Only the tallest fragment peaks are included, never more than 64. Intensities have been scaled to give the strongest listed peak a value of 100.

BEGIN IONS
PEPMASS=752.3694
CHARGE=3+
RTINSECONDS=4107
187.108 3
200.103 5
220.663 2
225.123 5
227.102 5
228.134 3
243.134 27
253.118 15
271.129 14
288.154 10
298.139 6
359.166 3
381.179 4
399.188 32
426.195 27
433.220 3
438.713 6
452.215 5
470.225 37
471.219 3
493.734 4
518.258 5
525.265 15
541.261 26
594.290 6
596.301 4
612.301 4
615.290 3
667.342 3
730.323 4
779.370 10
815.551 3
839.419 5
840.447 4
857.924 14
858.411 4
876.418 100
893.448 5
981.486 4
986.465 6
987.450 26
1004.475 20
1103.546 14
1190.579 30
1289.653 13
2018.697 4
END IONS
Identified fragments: 876.418 y(7) | 470.225 b(4) | 399.188 b(3) | 1190.579 y(10) | 426.195 internal PEAQ | 243.134 a(2) | 541.261 b(5) | 987.450 y(8)-NH3 | 1004.475 y(8) | 253.118 b(2)-H2O | 525.265 internal PEAQV | 271.129 b(2) | 1103.546 y(9) | 857.924 y(15)++ | 1289.653 y(11) | 779.370 y(6) | 298.139 internal APE | 986.465 y(8)-H2O | 438.713 y(7)++ | 518.258 y(4) | 200.103 internal QA | 227.102 internal PE | 893.448 y(16)++ | 452.215 b(4)-H2O | 612.301 internal PEAQVS | 493.734 y(8)-H2O++ | 858.411 y(7)-H2O | 381.179 b(3)-H2O | 615.290 internal PNFQQ | 187.108 internal VS | 228.134 internal QV
Best candidate: (ac)-DLQAAPEAQVSVQPNFQQDK
Confidence: 99%
Calculated mass: 2254.0866 Da | Cleavages seen: 11 of 19 | Taxon: Homo sapiens | Order not fixed by the main ion series: D1-L2, P6-Q9, N15-F16, Q17-K20

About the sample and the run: The biological source of the sample is Homo sapiens. The study characterises the protein content of microvesicles isolated from pooled human cerebrospinal fluid. Microvesicles from two CSF pools were separated by gel electrophoresis, and gel bands were analysed by high-sensitivity LC-MS/MS. Conditions of this sample: material: cerebrospinal fluid microvesicles. Fragmentation: HCD.